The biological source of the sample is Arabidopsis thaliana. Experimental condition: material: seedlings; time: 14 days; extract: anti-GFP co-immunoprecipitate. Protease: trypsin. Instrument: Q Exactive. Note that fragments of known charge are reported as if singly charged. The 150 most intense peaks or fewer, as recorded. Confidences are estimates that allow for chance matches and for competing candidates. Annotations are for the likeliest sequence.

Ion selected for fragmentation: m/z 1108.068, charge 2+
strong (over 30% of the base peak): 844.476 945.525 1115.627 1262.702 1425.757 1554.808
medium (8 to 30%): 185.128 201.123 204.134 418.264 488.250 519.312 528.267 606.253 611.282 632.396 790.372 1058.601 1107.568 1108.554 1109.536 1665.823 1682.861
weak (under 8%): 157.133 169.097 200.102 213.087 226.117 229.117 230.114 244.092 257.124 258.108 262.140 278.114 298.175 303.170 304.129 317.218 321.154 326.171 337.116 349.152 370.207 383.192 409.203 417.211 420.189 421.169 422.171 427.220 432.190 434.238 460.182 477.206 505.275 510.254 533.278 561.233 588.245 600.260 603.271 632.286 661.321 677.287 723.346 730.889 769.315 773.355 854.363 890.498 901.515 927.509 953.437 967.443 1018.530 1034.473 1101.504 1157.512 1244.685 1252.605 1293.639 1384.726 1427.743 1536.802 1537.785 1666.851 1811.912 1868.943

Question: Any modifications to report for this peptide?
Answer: No.

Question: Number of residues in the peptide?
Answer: Residues: 21.

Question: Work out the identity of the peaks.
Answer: 204.134 y2 +GK, 317.218 y3 +L, 418.264 y4 +T, 519.312 y5 +T, 632.396 y6 +L, 844.476 y8 +PD, 945.525 y9 +T, 1058.601 y10 +I, 1115.627 y11 +G, 1262.702 y12 +F, 1425.757 y13 +Y, 1554.808 y14 +E, 1682.861 y15 +Q, 185.128 b2 +LA, 533.278 b6, 661.321 b7 +Q, 790.372 b8 +E, 953.437 b9 +Y, 1157.512 b11 +FG, 927.509 y9-H2O, 1244.685 y12-H2O, 1536.802 y14-H2O, 1537.785 y14-NH3, 1665.823 y15-NH3, 1252.605 b12-H2O, 157.133 a2, 505.275 a6, 200.102 int(AQ), 201.123 int(DL-CO), 213.087 int(PD), 229.117 int(DL), 230.114 int(QE-CO), 257.124 int(GAQ), 258.108 int(QE), 278.114 int(YGG), 326.171 int(PDL), 349.152 int(AYGG), 421.169 int(QEY), 427.220 int(ITPD), 528.267 int(PDLTT)

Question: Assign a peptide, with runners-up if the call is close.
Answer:
1. LAYGGAQEYFGITPDLTTLGK (prob. 99%)

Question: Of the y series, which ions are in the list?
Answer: y2, y3, y4, y5, y6, y8, y9, y10, y11, y12, y13, y14 and y15.

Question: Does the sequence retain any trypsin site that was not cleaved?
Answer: Zero missed sites.